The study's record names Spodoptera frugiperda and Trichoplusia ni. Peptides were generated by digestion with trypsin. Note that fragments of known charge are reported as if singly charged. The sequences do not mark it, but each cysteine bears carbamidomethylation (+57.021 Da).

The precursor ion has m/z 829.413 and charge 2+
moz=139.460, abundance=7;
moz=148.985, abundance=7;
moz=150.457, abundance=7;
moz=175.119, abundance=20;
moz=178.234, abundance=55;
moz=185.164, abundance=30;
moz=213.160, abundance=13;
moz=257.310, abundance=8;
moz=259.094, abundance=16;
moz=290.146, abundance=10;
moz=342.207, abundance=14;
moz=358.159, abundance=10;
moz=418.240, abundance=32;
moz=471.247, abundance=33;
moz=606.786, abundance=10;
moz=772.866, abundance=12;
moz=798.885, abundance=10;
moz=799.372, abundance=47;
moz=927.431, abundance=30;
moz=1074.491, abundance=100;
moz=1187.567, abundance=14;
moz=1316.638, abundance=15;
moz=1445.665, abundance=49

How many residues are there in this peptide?
Residue count: 13.

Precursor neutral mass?
The calculation (m/z − 1.00728) × 2 returns 1656.811 Da.

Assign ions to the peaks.
y8: 1074.49
y11: 1445.67
y6: 799.37
b4: 471.25
y3: 418.24
a2: 185.16
y7: 927.43
y1: 175.12
internal-EE: 259.09
y10: 1316.64
y9: 1187.57
b3: 342.21
b2: 213.16
y12^2: 772.87
internal-VEE: 358.16
y2: 290.15

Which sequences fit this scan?
#1 LVEEIFQHEDKDR (prob. 0.99)

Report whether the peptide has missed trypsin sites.
Count: 1. Location: after K11.